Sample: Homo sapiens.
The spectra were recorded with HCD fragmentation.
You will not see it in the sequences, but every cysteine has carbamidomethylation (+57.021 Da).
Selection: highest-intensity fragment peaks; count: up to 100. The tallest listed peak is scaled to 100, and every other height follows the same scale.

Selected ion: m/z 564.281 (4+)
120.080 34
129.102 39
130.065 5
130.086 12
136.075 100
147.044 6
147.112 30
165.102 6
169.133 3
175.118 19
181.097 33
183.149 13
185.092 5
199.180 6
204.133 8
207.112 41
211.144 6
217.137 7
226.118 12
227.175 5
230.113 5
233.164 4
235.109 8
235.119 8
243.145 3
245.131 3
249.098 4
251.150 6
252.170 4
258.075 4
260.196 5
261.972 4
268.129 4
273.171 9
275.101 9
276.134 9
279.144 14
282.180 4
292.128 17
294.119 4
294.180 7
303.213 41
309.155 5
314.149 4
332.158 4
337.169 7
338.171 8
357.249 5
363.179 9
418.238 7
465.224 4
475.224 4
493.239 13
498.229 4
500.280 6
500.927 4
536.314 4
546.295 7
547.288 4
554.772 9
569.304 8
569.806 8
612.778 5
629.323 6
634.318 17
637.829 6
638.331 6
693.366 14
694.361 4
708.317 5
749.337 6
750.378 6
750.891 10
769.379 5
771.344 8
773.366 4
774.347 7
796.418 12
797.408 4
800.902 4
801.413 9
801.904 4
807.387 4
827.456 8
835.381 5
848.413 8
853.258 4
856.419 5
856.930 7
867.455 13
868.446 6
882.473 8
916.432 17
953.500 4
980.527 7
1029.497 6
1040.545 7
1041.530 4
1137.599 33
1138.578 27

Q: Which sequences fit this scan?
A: YQSFQTPQHPSFLFQDKR
Match probability: 99%

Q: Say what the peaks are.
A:
120.080	F immonium
136.075	Y immonium
175.118	y1
275.101	b2-NH3
292.128	b2
303.213	y2
314.149	int. PSF-H2O
332.158	int. PSF
418.238	y3
546.295	y4
569.304	y9^2+
569.806	y9^2+ iso1
629.323	y10-NH3^2+
637.829	y10^2+
638.331	y10^2+ iso1
693.366	y5
750.378	y12^2+
800.902	y13^2+
856.419	y14-NH3^2+
1040.545	y8
1137.599	y9